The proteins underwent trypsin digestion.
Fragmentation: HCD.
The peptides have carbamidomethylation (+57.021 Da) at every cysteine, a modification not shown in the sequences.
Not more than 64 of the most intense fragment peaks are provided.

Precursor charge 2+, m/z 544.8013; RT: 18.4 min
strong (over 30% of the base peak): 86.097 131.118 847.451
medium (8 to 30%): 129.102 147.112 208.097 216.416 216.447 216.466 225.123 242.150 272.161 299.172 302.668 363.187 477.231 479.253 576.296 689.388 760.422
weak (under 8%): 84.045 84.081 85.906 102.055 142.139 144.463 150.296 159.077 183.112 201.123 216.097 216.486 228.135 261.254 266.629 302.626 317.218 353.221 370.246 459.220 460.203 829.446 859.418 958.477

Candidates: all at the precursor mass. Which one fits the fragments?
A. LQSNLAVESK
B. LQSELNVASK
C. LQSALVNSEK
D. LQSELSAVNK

LQSALVNSEK, candidate C. The b and y ions that match come to 5 for A, 4 for B, 8 for C and 4 for D.

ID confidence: very strong
Marked peaks: 84.045 -> E-H2O immonium, 84.081 -> K-NH3 immonium, 86.097 -> L/I immonium, 102.055 -> E immonium, 129.102 -> y1-H2O, 147.112 -> y1, 159.077 -> int. SA, 216.097 -> int. QS, 225.123 -> b2-NH3, 242.150 -> b2, 272.161 -> int. SAL, 363.187 -> y3, 459.220 -> y4-H2O, 460.203 -> y4-NH3, 477.231 -> y4, 479.253 -> y9-H2O++, 576.296 -> y5, 689.388 -> y6, 760.422 -> y7, 829.446 -> y8-H2O, 847.451 -> y8, 958.477 -> y9-NH3